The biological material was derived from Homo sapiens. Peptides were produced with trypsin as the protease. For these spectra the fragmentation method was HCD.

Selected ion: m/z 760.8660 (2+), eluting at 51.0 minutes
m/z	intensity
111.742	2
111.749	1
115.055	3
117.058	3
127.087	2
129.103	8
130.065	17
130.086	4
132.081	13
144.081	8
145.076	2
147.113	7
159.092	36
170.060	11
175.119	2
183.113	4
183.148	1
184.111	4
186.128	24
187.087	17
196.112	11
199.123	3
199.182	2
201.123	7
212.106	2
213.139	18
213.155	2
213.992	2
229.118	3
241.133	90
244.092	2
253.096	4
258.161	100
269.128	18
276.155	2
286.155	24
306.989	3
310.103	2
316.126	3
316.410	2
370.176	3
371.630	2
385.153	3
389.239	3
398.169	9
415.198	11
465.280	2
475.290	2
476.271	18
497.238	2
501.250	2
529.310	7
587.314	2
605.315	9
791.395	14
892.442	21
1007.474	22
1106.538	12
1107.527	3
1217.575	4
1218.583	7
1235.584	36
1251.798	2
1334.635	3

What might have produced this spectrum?
#1 WVEVDTWESLQ[+0.9840]K - high, 99%

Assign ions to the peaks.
[(147.113, "y1"), (276.155, "y2"), (389.239, "y3"), (476.271, "y4"), (605.315, "y5"), (791.395, "y6"), (892.442, "y7"), (1007.474, "y8"), (1106.538, "y9"), (1235.584, "y10"), (286.155, "b2"), (415.198, "b3"), (129.103, "y1-H2O"), (130.086, "y1-NH3"), (1217.575, "y10-H2O"), (258.161, "a2"), (183.113, "internal SL-H2O"), (201.123, "internal SL"), (229.118, "internal VE"), (159.092, "W immonium")]

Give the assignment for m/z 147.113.
m/z 147.113 is due to y1, that is, the last residue (K), charge 1+.

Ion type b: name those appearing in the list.
b2 and b3.

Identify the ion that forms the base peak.
The ion a2 accounts for m/z 258.161: the first 2 residues (WV), charge 1+, minus CO.

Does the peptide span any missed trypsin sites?
The peptide contains none.